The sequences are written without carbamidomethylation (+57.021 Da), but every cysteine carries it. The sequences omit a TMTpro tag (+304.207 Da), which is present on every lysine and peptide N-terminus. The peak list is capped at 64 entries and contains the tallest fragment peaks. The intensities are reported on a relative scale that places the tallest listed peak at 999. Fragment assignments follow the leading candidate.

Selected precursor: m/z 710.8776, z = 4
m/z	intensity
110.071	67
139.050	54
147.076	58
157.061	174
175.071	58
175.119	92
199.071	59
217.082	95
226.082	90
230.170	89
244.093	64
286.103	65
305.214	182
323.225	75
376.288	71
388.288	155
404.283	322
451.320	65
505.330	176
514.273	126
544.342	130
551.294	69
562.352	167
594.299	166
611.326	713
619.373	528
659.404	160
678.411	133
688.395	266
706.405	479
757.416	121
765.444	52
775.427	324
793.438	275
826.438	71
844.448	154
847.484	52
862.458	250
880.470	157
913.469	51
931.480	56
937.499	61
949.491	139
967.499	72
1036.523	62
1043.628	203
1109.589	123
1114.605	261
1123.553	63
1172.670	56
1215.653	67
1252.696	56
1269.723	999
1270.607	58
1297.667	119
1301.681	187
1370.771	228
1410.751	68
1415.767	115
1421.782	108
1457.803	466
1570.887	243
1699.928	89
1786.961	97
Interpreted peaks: 175.119 y(1) +R | 514.273 y(4) +PNQ | 611.326 y(5) +P | 1043.628 y(6) +K | 1172.670 y(7) +E | 1269.723 y(8) +P | 1370.771 y(9) +T | 1457.803 y(10) +S | 1570.887 y(11) +L | 1699.928 y(12) +E | 1786.961 y(13) +S | 937.499 y(14)^2+ +S | 404.283 b(1) +V | 505.330 b(2) +T | 562.352 b(3) +G | 619.373 b(4) +G | 706.405 b(5) +S | 793.438 b(6) +S | 880.470 b(7) +S | 967.499 b(8) +S | 1270.607 b(11) +SSE | 594.299 y(5)-NH3 | 1252.696 y(8)-NH3 | 544.342 b(3)-H2O | 688.395 b(5)-H2O | 775.427 b(6)-H2O | 862.458 b(7)-H2O | 949.491 b(8)-H2O | 1036.523 b(9)-H2O | 1123.553 b(10)-H2O | 376.288 a(1) | 678.411 a(5) | 765.444 a(6) | 147.076 internal-SS-CO | 157.061 internal-SS-H2O | 175.071 internal-SS | 199.071 internal-SE-H2O | 217.082 internal-SE | 659.404 internal-PEK | 305.214 whole tag
Sequence: VTGGSSSSSSELSTPEKPPNQR [high]
Error: +0.1 ppm
Bond coverage: 19 of 21
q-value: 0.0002
Protein: Hamartin (Tsc1, Q9Z136)
Position in protein: 1034-1055
Measured neutral mass: 2839.481 Da

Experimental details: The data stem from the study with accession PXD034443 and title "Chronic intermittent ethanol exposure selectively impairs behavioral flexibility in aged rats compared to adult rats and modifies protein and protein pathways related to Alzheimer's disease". Source species: Rattus norvegicus. The sample: material: hippocampus; time: young adult (8 weeks old at start); tmt mix: ethanol gavage and water gavage rats; fraction: 23. The proteins were cleaved with trypsin. Run on Q Exactive HF.